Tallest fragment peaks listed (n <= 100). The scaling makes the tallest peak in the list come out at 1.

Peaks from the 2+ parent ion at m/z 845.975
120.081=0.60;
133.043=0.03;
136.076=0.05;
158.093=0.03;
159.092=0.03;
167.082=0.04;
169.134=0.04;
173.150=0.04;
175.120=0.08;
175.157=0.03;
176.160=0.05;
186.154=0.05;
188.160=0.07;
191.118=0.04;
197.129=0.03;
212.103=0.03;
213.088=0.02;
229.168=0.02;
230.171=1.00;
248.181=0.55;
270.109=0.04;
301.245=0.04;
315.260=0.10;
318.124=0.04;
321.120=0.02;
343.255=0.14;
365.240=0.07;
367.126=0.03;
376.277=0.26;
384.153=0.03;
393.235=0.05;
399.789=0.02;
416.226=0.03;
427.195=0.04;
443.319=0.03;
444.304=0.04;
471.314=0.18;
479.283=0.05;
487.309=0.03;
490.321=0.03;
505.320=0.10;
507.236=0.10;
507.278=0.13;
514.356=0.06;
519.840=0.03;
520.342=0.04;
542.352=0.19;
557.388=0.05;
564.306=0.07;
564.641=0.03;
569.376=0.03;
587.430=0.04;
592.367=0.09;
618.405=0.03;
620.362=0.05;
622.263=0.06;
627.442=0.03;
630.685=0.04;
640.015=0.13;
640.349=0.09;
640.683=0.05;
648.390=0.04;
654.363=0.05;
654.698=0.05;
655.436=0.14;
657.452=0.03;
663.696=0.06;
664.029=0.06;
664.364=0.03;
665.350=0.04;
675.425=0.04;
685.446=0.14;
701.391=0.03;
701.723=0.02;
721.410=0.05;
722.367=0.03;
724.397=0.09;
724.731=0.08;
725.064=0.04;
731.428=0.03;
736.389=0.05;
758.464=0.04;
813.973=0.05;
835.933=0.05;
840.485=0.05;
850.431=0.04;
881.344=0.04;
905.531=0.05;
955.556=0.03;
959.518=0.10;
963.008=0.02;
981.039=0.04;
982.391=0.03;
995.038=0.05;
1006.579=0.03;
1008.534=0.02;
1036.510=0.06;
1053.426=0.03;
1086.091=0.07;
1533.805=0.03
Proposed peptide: [+229.1629]-LQALWNAC[+57.0215]EK[+229.1629]
How sure: confident
Molecular formula: C70[13C]8H125N17[15N]2O20S
Monoisotopic mass: 1689.9278 Da
Share of listed intensity explained: 34%
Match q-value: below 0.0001
Source protein: Rho GTPase-activating protein 44 (Arhgap44, Q5SSM3)
Protein positions: 360-369
Organism: Mus musculus
Measured neutral mass: 1689.935 Da
What each peak is: 230.171 (intact tag), 376.277 (y1+), 542.352 (b3+), 471.314 (b2+), 655.436 (b4+), 343.255 (b1+), 315.260 (a1+), 505.320 (y2+), 514.356 (a3+), 1036.510 (y6+), 736.389 (y4+), 850.431 (y5+), 665.350 (y3+), 955.556 (b6+), 443.319 (a2+), 627.442 (a4+), 159.092 (W immonium), 487.309 (y2-H2O+), 133.043 (C(cam) immonium)
Probably co-isolated: [+229.1629]-YNITFM[+15.9949]GLEK[+229.1629] (2+, m/z 845.47): 507.278 (b2+), 618.405 (y3+), 620.362 (b3+), 675.425 (y4+), 721.410 (b4+)

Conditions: Source organism: Mus musculus. The sample: material: spinal cord, Triton X-100 insoluble fraction; extract: 0.5% Triton X-100 insoluble fraction. Enzymatic digestion was performed using trypsin. MS used: Orbitrap Fusion Lumos.